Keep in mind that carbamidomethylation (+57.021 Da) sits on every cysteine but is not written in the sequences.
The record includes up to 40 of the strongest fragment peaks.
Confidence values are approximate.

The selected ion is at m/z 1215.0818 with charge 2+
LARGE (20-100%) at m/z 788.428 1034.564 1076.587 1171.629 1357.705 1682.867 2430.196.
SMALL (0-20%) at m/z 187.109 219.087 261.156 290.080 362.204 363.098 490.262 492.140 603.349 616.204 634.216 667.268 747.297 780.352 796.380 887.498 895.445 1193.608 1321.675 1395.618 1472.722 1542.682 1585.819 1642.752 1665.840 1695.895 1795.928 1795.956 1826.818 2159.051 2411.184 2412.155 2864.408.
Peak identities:
m/z 261.156: y2
m/z 290.080: int. EC
m/z 362.204: y3
m/z 363.098: int. CSD
m/z 490.262: y4
m/z 492.140: int. ECSD
m/z 603.349: y5
m/z 616.204: b6-H2O
m/z 634.216: b6
m/z 747.297: b7
m/z 788.428: y7
m/z 796.380: int. PLDWHF
m/z 887.498: y8
m/z 1034.564: y9
m/z 1171.629: y10
m/z 1357.705: y11
m/z 1395.618: b12
m/z 1472.722: y12
m/z 1542.682: b13
m/z 1585.819: y13
m/z 1665.840: y14-NH3
m/z 1682.867: y14
m/z 1795.956: y15
m/z 1826.818: b16
Leading candidate: AAECSDLPLDWHFVGQLQTNK
Conf.: secure, 99%
Mods: only the fixed ones
Theoretical neutral mass: 2428.1481 Da
Explained intensity: 71%
Backbone bonds with an ion: 13 of 20
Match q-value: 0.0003
Protein: Pyridoxal phosphate homeostasis protein (SRIMR7_30645, A0ABY3ZDK8)
Residues: 70-90
Observed mass: 2428.149 Da
Residues whose order the peaks leave open: A1-D6, G15-Q16, N20-K21

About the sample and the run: Species of origin: Streptomyces rimosus subsp. rimosus. Experimental condition: material: cells. Cleaved with trypsin. What were the spectra measured on? Q Exactive HF. Fragment m/z values are singly charged equivalents where a charge could be assigned, and as recorded otherwise.